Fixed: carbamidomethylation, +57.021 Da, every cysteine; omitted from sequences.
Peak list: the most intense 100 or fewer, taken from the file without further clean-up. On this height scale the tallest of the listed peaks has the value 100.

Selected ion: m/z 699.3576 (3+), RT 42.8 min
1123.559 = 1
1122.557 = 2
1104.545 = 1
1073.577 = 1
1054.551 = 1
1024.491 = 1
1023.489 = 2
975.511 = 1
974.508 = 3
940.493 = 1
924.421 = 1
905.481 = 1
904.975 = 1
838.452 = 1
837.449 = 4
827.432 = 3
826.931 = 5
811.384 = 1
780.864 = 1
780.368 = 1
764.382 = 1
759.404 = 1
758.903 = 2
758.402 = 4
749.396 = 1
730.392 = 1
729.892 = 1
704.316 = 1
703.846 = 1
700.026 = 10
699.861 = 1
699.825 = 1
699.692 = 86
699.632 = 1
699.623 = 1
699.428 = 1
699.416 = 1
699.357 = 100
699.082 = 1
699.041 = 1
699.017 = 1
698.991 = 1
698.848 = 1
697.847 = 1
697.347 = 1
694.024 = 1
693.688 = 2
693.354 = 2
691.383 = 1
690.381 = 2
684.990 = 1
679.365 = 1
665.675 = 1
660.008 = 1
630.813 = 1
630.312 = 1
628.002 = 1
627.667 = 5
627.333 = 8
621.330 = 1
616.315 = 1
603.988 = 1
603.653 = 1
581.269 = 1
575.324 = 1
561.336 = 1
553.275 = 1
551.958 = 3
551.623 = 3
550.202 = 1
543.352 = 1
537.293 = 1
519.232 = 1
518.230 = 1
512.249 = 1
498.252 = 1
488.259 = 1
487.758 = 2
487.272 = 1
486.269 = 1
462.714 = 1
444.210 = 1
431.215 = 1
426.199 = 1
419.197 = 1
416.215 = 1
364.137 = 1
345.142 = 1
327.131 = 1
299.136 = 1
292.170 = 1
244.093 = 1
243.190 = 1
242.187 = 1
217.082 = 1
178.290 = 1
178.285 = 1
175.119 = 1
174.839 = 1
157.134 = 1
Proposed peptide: TDAGVHGTGQVVHFETTALR
How sure: very strong, 99%
Elemental formula: C90H142N28O30
Calculated mass: 2095.0447 Da
Mass error: +3.0 ppm
Bond coverage: 15 of 19
From protein: tRNA pseudouridine synthase A (truA, P07649)
Organism: Escherichia coli
Observed mass: 2095.051 Da
Residues the ladder does not order: G9-Q10, T16-L19
Fragment ions: 699.357 [parent 3+], 627.333 [y18 3+], 826.931 [y15 2+], 627.667 [y18 3+ isotope], 758.402 [y14 2+], 837.449 [y7], 827.432 [y15 2+ isotope], 974.508 [y8], 487.758 [y8 2+], 693.354 [parent-H2O 3+], 758.903 [y14 2+ isotope], 1122.557 [b12], 693.688 [parent-H2O 3+ isotope], 1023.489 [b11], 690.381 [y6], 630.312 [b13 2+], 581.269 [b6], 345.142 [b4], 924.421 [b10], 630.813 [b13 2+ isotope], 975.511 [y8 isotope], 838.452 [y7 isotope], 175.119 [y1], 1073.577 [y9], 488.259 [y8 2+ isotope], 603.988 [y17 3+ isotope], 703.846 [b14 2+], 561.336 [y5], 1123.559 [b12 isotope], 729.892 [y13 2+], 537.293 [y9 2+], 444.210 [b5], 416.215 [a5], 603.653 [y17 3+], 904.975 [y17 2+], 512.249 [b11 2+], 905.481 [y17 2+ isotope], 665.675 [y19 3+], 679.365 [y12 2+], 217.082 [b2], 628.002 [y18 3+ 2nd isotope], 940.493 [y18 2+], 1104.545 [b12-H2O], 462.714 [b10 2+], 1024.491 [b11 isotope], 759.404 [y14 2+ 2nd isotope], 730.392 [y13 2+ isotope], 327.131 [b4-H2O], 749.396 [y14-H2O 2+], 426.199 [b5-H2O], 691.383 [y6 isotope], 553.275 [b12-NH3 2+], 244.093 [int(DAG)], 694.024 [parent-H2O 3+ 2nd isotope]

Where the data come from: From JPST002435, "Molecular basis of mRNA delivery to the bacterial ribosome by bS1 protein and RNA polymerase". The material is from Escherichia coli. Sample details: fraction: peptide SEC fraction 9. The enzyme used for digestion was trypsin. The instrument was Orbitrap Fusion Lumos, and the fragmentation method was HCD.